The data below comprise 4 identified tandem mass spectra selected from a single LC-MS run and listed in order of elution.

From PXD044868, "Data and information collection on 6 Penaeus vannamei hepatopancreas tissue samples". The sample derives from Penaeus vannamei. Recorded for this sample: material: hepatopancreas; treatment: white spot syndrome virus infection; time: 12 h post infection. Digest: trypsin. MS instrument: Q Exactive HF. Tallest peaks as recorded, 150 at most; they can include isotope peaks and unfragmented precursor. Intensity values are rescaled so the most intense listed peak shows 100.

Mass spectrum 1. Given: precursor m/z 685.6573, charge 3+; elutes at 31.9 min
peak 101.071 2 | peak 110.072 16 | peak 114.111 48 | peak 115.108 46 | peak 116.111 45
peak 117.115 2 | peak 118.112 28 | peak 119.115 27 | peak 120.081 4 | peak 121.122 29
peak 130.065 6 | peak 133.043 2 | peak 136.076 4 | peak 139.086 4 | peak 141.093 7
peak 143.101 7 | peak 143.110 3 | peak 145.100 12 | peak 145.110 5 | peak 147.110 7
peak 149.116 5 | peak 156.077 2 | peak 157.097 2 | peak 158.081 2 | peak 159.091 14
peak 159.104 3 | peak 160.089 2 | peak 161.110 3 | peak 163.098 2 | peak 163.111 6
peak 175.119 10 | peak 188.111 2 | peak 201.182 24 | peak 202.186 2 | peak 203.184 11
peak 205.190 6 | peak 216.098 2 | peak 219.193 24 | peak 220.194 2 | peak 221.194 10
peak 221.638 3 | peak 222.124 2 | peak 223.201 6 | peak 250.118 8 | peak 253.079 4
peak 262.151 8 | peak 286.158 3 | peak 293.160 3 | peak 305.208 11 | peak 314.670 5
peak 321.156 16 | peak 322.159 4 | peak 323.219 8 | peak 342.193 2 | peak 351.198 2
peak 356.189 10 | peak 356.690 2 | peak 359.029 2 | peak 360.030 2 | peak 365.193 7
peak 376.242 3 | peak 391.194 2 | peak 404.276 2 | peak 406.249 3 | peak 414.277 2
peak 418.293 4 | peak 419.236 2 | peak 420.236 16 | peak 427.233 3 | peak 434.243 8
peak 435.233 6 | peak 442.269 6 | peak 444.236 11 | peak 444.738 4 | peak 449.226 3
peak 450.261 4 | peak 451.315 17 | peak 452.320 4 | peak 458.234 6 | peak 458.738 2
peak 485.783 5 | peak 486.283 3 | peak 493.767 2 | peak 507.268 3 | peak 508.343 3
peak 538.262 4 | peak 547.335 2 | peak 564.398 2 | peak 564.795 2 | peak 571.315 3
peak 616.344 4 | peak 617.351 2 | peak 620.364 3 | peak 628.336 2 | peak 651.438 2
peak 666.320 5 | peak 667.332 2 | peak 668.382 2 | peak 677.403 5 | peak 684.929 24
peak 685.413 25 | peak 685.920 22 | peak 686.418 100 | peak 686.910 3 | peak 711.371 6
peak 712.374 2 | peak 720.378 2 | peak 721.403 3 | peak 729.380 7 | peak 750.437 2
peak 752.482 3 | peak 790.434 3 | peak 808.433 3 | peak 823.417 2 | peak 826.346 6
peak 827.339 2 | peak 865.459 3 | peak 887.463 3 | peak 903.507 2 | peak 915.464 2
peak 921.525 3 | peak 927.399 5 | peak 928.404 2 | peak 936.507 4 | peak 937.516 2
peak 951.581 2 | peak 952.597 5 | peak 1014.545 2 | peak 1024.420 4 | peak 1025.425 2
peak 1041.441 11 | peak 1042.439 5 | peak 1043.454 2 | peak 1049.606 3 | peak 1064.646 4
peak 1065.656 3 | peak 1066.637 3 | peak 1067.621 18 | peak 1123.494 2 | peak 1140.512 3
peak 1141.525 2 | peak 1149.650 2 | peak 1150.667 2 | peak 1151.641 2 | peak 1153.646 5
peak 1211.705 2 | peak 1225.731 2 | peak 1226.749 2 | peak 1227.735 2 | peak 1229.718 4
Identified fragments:
175.119: y1
262.151: y2
391.194: y3
538.262: y4
666.320: y5
826.346: y6
927.399: y7
1041.441: y8
1140.512: y9
442.269: b1
221.638: b1^2
571.315: b2
286.158: b2^2
628.336: b3
314.670: b3^2
729.380: b4
365.193: b4^2
915.464: b5
458.234: b5^2
1014.545: b6
564.795: b7^2
1024.420: y8-NH3
1123.494: y9-NH3
711.371: b4-H2O
356.189: b4-H2O^2
449.226: b5-H2O^2
414.277: a1
887.463: a5
101.071: Q immonium
110.072: H immonium
133.043: C(cam) immonium
159.091: W immonium
114.111: tag reporter
115.108: tag reporter
116.111: tag reporter
117.115: tag reporter
118.112: tag reporter
119.115: tag reporter
121.122: tag reporter
356.690: b4-H2O^2 isotope
458.738: b5^2 isotope
712.374: b4-H2O isotope
928.404: y7 isotope
1025.425: y8-NH3 isotope
1042.439: y8 isotope
1141.525: y9 isotope
Plausible peptides:
1) (itraq8)-HEGTWVNTC(cam)QFESR, firm, 99%
Molecular formula: C81[13C]7H131N26[15N]O28S
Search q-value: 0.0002
Observed mass: 2053.950 Da
Order not shown by the fragments: none

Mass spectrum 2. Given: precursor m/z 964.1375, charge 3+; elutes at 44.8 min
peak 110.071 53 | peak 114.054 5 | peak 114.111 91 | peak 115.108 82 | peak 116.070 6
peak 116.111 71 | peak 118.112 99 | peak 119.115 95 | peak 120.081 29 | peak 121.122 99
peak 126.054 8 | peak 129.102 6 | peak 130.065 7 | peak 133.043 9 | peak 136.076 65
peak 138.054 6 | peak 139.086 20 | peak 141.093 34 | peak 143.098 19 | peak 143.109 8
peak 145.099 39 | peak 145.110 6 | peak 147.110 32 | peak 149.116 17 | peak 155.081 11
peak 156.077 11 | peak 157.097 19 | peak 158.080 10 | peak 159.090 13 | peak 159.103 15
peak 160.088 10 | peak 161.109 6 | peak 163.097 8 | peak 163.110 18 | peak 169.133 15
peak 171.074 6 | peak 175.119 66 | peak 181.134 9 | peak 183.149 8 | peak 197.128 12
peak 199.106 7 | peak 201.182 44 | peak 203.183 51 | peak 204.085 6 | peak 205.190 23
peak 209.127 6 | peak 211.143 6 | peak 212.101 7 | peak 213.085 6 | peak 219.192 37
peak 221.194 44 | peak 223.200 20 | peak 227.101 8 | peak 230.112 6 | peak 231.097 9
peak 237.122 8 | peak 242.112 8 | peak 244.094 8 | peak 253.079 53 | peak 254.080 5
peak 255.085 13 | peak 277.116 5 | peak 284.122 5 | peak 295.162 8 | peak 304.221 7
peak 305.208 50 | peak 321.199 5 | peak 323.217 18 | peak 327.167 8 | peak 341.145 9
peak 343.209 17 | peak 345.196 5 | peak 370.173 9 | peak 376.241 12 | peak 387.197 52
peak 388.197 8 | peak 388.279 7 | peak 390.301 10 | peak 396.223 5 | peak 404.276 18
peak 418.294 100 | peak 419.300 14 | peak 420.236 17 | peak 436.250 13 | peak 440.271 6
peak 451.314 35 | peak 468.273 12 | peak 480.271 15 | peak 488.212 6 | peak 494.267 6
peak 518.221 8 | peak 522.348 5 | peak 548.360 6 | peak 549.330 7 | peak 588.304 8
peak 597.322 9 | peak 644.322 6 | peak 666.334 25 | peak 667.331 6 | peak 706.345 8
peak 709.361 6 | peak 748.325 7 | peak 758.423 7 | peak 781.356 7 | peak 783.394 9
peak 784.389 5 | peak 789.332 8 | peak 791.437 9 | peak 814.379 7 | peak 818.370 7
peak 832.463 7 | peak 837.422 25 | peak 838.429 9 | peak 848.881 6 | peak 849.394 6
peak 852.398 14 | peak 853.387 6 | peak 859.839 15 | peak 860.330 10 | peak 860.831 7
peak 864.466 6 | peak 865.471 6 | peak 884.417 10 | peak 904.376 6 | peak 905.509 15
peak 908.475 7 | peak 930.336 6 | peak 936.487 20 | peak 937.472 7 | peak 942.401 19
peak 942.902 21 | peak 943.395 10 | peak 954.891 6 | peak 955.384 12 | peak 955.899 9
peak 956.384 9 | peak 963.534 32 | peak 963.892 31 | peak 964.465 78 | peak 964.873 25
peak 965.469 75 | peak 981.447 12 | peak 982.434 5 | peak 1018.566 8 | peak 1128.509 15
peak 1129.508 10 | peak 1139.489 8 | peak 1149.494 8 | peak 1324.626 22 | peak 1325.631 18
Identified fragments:
175.119: y1
343.209: y3
480.271: y4
666.334: y6
781.356: y7
852.398: y8
981.447: y9
1128.509: y10
1324.626: y12
418.294: b1
758.423: b5
905.509: b6
390.301: a1
212.101: int PGG
244.094: int GGE
341.145: int NEP
488.212: int PGGEF
110.071: H immonium
114.111: tag reporter
115.108: tag reporter
116.111: tag reporter
118.112: tag reporter
119.115: tag reporter
121.122: tag reporter
419.300: b1 isotope
1129.508: y10 isotope
1325.631: y12 isotope
Plausible peptides:
1) (itraq8)-IPGGEFIM(ox)GTNEPVFEADGEHPAR, firm, 99%
Molecular formula: C120[13C]7H192N33[15N]O41S
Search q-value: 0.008
Observed mass: 2889.391 Da
Order not shown by the fragments: P2-E5, I7-E12, P13-V14, G19-E20, P22-A23

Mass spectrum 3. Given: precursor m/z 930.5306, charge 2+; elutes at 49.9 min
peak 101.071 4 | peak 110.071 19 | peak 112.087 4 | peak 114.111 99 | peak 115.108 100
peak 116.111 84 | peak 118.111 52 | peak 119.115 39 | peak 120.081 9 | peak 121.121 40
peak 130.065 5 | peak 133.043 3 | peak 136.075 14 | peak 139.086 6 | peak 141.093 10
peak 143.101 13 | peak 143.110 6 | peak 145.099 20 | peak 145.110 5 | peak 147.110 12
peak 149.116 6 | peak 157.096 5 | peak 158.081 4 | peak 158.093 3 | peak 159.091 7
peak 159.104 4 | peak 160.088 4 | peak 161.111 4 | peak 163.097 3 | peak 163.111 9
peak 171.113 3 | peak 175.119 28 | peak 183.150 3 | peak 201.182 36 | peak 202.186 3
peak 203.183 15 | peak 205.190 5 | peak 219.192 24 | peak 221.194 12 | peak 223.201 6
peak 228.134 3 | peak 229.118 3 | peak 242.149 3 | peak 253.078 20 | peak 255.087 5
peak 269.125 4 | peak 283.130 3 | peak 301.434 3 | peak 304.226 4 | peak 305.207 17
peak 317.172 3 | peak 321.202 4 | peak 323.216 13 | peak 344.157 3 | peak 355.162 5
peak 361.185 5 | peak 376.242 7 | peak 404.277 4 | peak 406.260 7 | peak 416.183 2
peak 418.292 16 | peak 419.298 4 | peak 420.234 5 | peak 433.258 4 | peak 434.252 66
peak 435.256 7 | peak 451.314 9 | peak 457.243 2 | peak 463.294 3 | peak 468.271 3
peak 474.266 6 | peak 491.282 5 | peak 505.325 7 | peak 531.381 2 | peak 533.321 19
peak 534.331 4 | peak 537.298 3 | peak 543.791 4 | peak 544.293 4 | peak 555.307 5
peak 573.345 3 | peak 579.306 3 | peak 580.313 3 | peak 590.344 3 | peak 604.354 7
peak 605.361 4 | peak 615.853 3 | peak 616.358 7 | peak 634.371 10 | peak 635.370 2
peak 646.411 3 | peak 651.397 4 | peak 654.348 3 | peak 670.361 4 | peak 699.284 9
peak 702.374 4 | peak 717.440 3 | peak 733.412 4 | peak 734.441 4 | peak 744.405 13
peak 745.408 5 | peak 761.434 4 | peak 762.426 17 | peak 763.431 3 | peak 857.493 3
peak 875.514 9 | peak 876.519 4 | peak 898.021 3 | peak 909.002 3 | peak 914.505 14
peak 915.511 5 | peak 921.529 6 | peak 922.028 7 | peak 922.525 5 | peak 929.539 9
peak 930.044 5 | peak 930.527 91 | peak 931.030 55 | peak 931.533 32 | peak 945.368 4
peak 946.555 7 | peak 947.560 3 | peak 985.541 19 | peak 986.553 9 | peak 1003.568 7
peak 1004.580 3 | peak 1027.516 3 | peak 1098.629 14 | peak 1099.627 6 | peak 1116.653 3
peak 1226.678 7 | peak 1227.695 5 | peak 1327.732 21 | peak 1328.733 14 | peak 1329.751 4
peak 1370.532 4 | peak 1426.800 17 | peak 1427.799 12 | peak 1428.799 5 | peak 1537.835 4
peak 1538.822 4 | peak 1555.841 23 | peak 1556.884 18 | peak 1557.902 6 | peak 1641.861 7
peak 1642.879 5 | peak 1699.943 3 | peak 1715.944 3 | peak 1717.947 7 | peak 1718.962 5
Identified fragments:
175.119: y1
361.185: y3
474.266: y4
573.345: y5
744.405: y7
857.493: y8
914.505: y9
985.541: y10
1098.629: y11
1226.678: y12
1327.732: y13
1426.800: y14
434.252: b1
533.321: b2
634.371: b3
762.426: b4
875.514: b5
946.555: b6
1003.568: b7
1116.653: b8
1556.884: b13
158.093: y1-NH3
344.157: y3-NH3
457.243: y4-NH3
670.361: y6-NH3
420.234: y8-H2O^2
616.358: b3-H2O
406.260: a1
505.325: a2
921.529: p-H2O^2
930.527: p^2
228.134: int GIG
242.149: int LAG
101.071: Q immonium
112.087: R-NH3 immonium
114.111: tag reporter
115.108: tag reporter
116.111: tag reporter
118.111: tag reporter
119.115: tag reporter
121.121: tag reporter
435.256: b1 isotope
635.370: b3 isotope
745.408: y7 isotope
763.431: b4 isotope
876.519: b5 isotope
915.511: y9 isotope
922.028: p-H2O^2 isotope
922.525: p-H2O^2 2nd isotope
931.030: p^2 isotope
931.533: p^2 2nd isotope
947.560: b6 isotope
986.553: y10 isotope
1004.580: b7 isotope
1099.627: y11 isotope
1328.733: y13 isotope
1427.799: y14 isotope
1428.799: y14 2nd isotope
Plausible peptides:
1) (itraq8)-EVTQLAGIGNVLGER, firm, 99%
Molecular formula: C73[13C]7H138N23[15N]O26
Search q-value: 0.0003
Observed mass: 1859.047 Da
Order not shown by the fragments: G9-N10

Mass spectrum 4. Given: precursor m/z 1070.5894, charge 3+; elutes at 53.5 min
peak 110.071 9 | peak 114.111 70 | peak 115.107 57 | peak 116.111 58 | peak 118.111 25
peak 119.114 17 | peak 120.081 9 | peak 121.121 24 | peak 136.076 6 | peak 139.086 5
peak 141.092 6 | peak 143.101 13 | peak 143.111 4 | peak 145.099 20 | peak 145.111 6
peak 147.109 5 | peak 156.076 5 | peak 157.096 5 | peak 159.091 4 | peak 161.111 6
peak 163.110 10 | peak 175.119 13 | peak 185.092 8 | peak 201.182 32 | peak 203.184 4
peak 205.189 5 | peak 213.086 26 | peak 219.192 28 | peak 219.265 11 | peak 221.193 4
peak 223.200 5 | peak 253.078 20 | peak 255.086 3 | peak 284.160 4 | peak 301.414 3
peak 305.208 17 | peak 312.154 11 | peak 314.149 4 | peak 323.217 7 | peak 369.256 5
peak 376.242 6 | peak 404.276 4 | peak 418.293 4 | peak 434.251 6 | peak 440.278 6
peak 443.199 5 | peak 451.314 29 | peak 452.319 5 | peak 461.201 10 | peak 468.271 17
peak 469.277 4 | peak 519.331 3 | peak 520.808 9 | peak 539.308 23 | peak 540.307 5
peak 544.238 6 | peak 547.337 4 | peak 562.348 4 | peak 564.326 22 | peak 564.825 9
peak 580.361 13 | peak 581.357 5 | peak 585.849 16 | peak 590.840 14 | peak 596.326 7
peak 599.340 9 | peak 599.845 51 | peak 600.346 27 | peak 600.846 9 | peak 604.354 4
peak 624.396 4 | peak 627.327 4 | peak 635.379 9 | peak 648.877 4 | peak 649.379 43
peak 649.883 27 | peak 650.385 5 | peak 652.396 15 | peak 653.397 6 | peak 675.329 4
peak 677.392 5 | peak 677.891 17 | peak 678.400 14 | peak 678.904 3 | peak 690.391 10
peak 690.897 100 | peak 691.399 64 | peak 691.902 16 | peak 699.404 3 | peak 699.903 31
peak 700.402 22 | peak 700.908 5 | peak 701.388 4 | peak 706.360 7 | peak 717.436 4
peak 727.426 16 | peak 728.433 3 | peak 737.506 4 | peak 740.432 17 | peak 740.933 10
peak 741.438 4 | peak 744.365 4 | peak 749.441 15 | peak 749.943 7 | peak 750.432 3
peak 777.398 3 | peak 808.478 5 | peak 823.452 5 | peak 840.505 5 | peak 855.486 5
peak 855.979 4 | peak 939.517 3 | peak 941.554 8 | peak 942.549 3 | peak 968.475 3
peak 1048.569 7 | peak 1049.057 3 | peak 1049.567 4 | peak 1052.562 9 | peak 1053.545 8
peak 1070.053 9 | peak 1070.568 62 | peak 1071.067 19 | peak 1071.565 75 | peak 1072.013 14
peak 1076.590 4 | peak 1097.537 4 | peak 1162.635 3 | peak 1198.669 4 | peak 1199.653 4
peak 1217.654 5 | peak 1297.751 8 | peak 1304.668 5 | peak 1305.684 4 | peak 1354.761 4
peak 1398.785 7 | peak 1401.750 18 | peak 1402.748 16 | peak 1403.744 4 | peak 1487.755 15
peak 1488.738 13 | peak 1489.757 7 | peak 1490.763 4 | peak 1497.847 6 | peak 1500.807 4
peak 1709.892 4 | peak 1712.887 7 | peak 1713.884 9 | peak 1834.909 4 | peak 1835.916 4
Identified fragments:
451.314: y1
580.361: y2
727.426: y3
840.505: y4
941.554: y5
1217.654: y7
1304.668: y8
1401.750: y9
701.388: y9^2
1500.807: y10
1712.887: y12
737.506: b1
369.256: b1^2
520.808: b4^2
564.326: b5^2
1198.669: b6
599.845: b6^2
1297.751: b7
649.379: b7^2
1398.785: b8
699.903: b8^2
1497.847: b9
749.441: b9^2
855.486: b11^2
562.348: y2-H2O
1199.653: y7-H2O
1076.590: y17-H2O^2
590.840: b6-H2O^2
690.897: b8-H2O^2
740.432: b9-H2O^2
157.096: int PS-CO
185.092: int PS
213.086: int PD
284.160: int VPS
312.154: int VPD
461.201: int PSFE
675.329: int PSFETL
305.208: tag ion
114.111: tag reporter
115.107: tag reporter
116.111: tag reporter
118.111: tag reporter
119.114: tag reporter
121.121: tag reporter
452.319: y1 isotope
564.825: b5^2 isotope
600.346: b6^2 isotope
600.846: b6^2 2nd isotope
649.883: b7^2 isotope
650.385: b7^2 2nd isotope
691.399: b8-H2O^2 isotope
691.902: b8-H2O^2 2nd isotope
700.402: b8^2 isotope
700.908: b8^2 2nd isotope
728.433: y3 isotope
740.933: b9-H2O^2 isotope
741.438: b9-H2O^2 2nd isotope
749.943: b9^2 isotope
942.549: y5 isotope
1402.748: y9 isotope
1403.744: y9 2nd isotope
1713.884: y12 isotope
Plausible peptides:
1) (itraq8)-K(itraq8)SSESAVTVPDVPSFETLFEK(itraq8), firm, 99%
Molecular formula: C124[13C]21H233N32[15N]3O45
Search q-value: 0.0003
Observed mass: 3208.746 Da
Order not shown by the fragments: S2-E4, P10-D11, F15-E16